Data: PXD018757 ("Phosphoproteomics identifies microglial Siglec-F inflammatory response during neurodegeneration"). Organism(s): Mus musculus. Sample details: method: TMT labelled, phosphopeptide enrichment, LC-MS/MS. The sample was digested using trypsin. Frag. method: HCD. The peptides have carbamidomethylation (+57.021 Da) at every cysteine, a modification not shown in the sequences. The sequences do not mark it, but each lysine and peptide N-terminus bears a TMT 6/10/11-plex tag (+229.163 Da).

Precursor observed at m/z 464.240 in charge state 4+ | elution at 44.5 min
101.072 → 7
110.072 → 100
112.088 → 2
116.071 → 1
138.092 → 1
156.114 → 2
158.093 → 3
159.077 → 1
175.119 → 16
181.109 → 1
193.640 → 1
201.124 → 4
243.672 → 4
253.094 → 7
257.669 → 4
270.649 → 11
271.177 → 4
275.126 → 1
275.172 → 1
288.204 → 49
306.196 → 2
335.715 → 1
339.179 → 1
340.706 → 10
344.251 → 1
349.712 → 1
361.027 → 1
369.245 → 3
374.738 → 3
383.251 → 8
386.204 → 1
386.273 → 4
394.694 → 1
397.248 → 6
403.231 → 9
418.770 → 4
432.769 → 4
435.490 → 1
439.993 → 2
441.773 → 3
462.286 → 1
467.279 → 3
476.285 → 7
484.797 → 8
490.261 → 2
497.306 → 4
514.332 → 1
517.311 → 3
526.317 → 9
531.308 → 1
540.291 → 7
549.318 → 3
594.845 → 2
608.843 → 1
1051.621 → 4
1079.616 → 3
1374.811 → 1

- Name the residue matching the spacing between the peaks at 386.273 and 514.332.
  Spacing 128.059 -> glutamine (Q), residue mass 128.059.

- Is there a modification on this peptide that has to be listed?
  Yes; phosphorylation on S4.

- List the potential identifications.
  - RQPS[+79.9663]IASQHHDIR, highly likely
- RQPSIAS[+79.9663]QHHDIR, less likely

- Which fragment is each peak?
  y1+	175.119
y2+	288.204
y3+	403.231
y4+	540.291
y4++	270.649
y5++	339.179
b1+	386.273
b1++	193.640
b2+	514.332
b2++	257.669
b3++	306.196
y1-NH3+	158.093
y2-NH3+	271.177
y3-NH3+	386.204
y6-NH3++	394.694
b2-NH3+	497.306
b4-H3PO4++	340.706
b5-H3PO4++	397.248
b6-H3PO4++	432.769
b7-H3PO4++	476.285
b8-H3PO4+	1079.616
b9-H3PO4++	608.843
int. AS	159.077
int. HD	253.094
int. HH	275.126
immonium Q	101.072
immonium H	110.072
immonium R-NH3	112.088